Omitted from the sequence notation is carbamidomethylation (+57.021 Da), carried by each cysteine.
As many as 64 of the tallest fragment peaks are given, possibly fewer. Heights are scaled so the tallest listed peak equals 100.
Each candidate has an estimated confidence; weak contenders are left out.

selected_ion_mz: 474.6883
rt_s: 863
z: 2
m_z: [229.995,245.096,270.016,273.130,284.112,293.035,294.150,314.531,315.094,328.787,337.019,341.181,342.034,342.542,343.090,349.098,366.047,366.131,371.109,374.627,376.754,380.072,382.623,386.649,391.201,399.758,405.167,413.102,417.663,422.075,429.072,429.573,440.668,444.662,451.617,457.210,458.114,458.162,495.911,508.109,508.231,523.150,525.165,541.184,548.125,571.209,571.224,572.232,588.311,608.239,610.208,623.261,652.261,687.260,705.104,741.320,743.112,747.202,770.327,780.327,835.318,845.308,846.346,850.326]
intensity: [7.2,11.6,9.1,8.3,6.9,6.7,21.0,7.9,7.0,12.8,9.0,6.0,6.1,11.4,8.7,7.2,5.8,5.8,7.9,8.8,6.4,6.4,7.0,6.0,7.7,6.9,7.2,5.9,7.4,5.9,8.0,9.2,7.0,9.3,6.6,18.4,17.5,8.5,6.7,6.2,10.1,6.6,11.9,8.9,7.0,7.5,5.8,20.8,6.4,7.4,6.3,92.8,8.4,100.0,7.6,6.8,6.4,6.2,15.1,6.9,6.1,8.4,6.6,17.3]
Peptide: NFDDYM[Oxidation]K 99%
Molecular formula: C41H57N9O15S | Error: -7.8 ppm | Share of listed intensity explained: 39% | Cleavages seen: 5 of 6 | Precursor neutral mass: 947.362 Da
Matched peaks:
- 245.096: b(2)-NH3
- 294.150: y(2)
- 417.663: y(6)++
- 457.210: y(3)
- 572.232: y(4)
- 623.261: y(5)-CH4SO
- 687.260: y(5)
- 770.327: y(6)-CH4SO

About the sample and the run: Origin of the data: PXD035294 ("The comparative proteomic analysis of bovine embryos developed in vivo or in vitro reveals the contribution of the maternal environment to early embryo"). Derived from Bos taurus. Experimental condition: material: pool of 4 embryos; time: 4-6 cell stage. Protease: trypsin. Mass spectrometer used: timsTOF.